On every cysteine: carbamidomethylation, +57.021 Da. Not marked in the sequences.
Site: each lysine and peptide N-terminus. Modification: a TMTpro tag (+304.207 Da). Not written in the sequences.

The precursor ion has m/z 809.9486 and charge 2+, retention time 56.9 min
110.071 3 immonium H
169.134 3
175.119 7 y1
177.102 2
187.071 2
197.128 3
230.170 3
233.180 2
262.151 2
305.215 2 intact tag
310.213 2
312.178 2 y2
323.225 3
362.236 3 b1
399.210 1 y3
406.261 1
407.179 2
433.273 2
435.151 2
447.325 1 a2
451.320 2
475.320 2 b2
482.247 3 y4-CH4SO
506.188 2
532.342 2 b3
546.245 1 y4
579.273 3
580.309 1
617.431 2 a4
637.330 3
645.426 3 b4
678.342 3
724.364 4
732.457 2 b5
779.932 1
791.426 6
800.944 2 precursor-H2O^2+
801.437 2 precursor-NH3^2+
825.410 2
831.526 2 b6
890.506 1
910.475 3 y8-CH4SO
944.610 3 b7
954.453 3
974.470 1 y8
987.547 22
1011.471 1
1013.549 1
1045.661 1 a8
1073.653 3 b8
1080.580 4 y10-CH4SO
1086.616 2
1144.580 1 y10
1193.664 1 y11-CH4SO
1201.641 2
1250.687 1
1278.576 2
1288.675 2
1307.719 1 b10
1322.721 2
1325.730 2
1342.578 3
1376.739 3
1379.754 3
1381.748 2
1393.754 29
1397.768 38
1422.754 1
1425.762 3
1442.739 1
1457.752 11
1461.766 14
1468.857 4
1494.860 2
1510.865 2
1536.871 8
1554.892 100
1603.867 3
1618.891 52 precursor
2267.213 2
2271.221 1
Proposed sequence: GLGISVLEM[+15.9949]SHR
Confidence in the match: 90%
Modifications: oxidation on M9; Molecular formula: C63[13C]7H120N18[15N]2O21S; Monoisotopic mass: 1617.8833 Da; Mass error: -0.4 ppm; Precursor neutral mass: 1617.883 Da; Residues the ladder does not order: none
Probably mixed in: QM[+15.9949]GSTEGESDVPVLVTSESR [z=3] - y2 262.151, y5 579.273, b2 580.309, b3 637.330, y6 678.342, b4 724.364, y7 791.426, b5 825.410, b6 954.453, y9 987.547, b7 1011.471, y10 1086.616, y11 1201.641, y12 1288.675, b10 1342.578

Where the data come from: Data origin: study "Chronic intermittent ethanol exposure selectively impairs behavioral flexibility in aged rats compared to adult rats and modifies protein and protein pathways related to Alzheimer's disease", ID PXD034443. Species sampled: Rattus norvegicus. Recorded for this sample: material: hippocampus; time: aged (70 weeks old at start); tmt mix: ethanol gavage and water gavage rats; fraction: 8. The enzyme used for digestion was trypsin. For these measurements the instrument was Q Exactive HF.